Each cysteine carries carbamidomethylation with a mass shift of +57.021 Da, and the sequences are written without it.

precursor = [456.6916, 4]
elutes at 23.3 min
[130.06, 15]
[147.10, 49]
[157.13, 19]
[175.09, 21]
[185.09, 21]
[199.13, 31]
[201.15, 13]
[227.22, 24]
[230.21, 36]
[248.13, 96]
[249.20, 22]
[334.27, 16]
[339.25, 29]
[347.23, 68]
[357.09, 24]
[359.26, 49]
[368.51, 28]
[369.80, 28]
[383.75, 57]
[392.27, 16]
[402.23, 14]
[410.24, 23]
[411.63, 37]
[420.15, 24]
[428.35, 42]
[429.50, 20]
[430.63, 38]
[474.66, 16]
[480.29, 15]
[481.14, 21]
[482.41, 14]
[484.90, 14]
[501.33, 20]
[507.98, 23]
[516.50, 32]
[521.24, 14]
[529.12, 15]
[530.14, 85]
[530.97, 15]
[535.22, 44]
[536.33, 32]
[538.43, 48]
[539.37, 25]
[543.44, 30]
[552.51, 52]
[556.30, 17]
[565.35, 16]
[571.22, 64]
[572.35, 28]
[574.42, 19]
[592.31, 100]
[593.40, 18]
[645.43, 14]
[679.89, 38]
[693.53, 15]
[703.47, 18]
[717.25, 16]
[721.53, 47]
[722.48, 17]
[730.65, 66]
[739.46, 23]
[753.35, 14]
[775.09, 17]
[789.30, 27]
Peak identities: y1 147.10, y2 248.13, y3 347.23, y5 535.22, y6 592.31, y7 721.53, y9²⁺ 480.29, y10²⁺ 530.14, y12²⁺ 693.53, b2 175.09, b9²⁺ 552.51, b11²⁺ 645.43, b13²⁺ 739.46, y1-NH3 130.06, b8-H2O²⁺ 474.66, b12-H2O²⁺ 679.89, y6 M+1 593.40, y7 M+1 722.48
Peptide call: SSYTCEVTHEGSTVTK and a calcium ion in place of two protons (+37.947 Da), position not fixed by the fragments (probable)

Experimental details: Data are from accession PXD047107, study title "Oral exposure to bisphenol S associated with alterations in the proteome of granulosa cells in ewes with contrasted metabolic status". The sample was sourced from Ovis aries. Granulosa cells lysed in SDS buffer; 50 µg protein run on SDS-PAGE, cut into 4 strips, in-gel reduced, alkylated, trypsin digested, C18 cleaned; nanoLC (C18, 90 min gradient) on LTQ Orbitrap Velos Pro, positive DDA top-20 CID. Cleaved with trypsin. Acquired on LTQ Orbitrap Velos. Fragment m/z values are accurate only to about 0.5.